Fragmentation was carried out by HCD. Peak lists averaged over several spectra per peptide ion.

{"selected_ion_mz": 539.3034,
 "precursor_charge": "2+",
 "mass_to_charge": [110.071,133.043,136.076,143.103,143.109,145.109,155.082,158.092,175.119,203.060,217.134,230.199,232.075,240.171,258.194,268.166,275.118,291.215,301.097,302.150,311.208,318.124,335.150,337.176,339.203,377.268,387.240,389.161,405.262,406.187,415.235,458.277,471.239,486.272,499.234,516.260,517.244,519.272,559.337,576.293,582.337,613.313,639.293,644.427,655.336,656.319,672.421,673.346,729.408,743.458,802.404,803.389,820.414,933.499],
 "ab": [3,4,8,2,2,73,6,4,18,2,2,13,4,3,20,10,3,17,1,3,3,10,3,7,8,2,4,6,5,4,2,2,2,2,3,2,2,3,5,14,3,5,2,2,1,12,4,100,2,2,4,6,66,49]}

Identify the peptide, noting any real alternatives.
(itraq4)-IFPGLAC(cam)R
Estimated confidence: confident

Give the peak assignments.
{"y6": 673.346, "intact tag": 145.109, "y7": 820.414, "b1": 258.194, "y1": 175.119, "y5": 576.293, "a1": 230.199, "y6-NH3": 656.319, "int. PGL": 268.166, "y2-NH3": 318.124, "int. PGLA": 339.203, "y6 2+": 337.176, "int. PG": 155.082, "y7-NH3": 803.389, "y3-NH3": 389.161, "b2": 405.262, "b4": 559.337, "y1-NH3": 158.092, "y3": 406.187, "int. AC(cam)": 232.075, "immonium C(cam)": 133.043, "b5": 672.421, "int. FPG": 302.150, "y2": 335.150, "y4": 519.272, "int. PGLAC(cam)": 499.234, "int. FPGL": 415.235, "a2": 377.268, "a5": 644.427, "b6": 743.458}

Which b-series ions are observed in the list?
b1, b2, b4, b5 and b6.